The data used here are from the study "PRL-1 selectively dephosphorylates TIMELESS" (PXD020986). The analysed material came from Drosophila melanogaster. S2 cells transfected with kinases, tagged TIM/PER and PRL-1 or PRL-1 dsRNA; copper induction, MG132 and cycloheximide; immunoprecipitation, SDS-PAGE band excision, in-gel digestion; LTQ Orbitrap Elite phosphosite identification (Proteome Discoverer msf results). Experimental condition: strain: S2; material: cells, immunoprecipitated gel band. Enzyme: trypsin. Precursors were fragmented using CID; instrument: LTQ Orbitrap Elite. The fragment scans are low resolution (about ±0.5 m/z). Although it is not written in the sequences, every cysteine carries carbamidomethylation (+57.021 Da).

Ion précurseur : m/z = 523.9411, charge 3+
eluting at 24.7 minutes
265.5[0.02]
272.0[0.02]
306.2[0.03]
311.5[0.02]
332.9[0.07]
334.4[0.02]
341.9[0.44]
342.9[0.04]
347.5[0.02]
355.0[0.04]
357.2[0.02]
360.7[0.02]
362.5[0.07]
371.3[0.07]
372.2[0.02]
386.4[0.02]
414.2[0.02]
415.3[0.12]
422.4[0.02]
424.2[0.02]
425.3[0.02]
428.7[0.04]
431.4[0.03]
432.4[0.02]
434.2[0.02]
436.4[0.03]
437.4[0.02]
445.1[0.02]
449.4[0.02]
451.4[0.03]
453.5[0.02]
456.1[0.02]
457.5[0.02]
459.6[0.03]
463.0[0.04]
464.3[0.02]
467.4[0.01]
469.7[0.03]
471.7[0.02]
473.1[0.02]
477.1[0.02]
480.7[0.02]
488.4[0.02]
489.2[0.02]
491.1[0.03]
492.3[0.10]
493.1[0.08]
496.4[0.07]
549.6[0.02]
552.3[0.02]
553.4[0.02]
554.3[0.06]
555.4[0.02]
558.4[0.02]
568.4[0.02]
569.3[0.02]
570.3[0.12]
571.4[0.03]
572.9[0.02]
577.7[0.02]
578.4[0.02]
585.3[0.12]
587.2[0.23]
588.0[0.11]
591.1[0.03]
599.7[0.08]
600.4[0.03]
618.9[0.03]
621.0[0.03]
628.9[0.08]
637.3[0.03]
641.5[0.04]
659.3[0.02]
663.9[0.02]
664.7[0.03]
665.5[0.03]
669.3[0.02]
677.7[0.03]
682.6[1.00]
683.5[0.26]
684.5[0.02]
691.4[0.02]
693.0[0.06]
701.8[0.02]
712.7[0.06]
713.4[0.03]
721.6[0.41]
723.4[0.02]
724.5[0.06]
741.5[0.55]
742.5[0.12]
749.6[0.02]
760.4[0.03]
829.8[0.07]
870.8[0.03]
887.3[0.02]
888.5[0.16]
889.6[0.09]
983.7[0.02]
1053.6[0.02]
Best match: KGETGNPGFPGRPGAK, probability 99%
Modifications: none
Chemical formula: C68H108N22O21
Calculated mass: 1568.8059 Da
Precursor mass error: -2.8 ppm
Explained intensity: 61%
Cleavages seen: 5 of 15
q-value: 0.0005
Protein's organism: Drosophila melanogaster
Precursor neutral mass: 1568.801 Da
Order taken from the database: G2-N6, P7-G8, G11-K16
Peak identities: 341.9 = y7^2+ | 415.3 = y8^2+ | 492.3 = y10^2+ | 570.3 = b6-NH3 | 571.4 = b6-NH3 M+1 | 585.3 = y6 | 587.2 = b6 | 588.0 = b6 M+1 | 682.6 = y7 | 683.5 = y7 M+1 | 721.6 = y15^2+ | 741.5 = b8 | 742.5 = b8 M+1 | 888.5 = b9 | 889.6 = b9 M+1